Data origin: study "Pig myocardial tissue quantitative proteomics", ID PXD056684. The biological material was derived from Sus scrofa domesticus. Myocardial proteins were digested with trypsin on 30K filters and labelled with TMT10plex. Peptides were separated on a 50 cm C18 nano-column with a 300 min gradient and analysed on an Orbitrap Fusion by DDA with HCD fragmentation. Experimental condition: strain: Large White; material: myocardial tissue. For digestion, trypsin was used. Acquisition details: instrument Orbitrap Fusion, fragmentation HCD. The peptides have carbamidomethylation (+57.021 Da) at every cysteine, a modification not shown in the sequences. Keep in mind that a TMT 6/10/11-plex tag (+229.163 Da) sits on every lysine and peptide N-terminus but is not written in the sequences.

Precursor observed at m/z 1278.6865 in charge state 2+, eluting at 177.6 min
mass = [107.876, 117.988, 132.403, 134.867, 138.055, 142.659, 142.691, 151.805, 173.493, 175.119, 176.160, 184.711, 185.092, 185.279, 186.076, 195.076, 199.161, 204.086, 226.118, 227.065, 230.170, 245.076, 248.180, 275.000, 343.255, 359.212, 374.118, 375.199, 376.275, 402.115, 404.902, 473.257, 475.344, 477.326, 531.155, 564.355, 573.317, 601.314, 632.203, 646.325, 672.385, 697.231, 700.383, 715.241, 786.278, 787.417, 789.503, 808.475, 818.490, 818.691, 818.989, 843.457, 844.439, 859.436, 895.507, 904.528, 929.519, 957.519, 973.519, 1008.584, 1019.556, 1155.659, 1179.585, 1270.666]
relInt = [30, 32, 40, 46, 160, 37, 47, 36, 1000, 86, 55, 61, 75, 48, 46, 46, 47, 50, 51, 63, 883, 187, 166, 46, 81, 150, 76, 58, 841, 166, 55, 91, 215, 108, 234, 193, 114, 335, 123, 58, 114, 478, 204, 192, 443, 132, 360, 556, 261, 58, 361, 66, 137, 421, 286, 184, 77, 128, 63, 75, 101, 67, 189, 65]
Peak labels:
376.275 y(1) +K
477.326 y(2) +T
564.355 y(3) +S
808.475 y(5) +PF
895.507 y(6) +S
1008.584 y(7) +L
1155.659 y(8) +F
359.212 b(1) +E
473.257 b(2) +N
601.314 b(3) +Q
700.383 b(4) +V
787.417 b(5) +S
844.439 b(6) +G
957.519 b(7) +L
573.317 a(3)
672.385 a(4)
929.519 a(7)
230.170 cleaved tag
Top candidate: ENQVSGLSQQTFLSPFSTK - high
Mods: only the fixed ones
Precursor error: -2.1 ppm
Share of listed intensity explained: 40%
Cleavages seen: 14 of 18
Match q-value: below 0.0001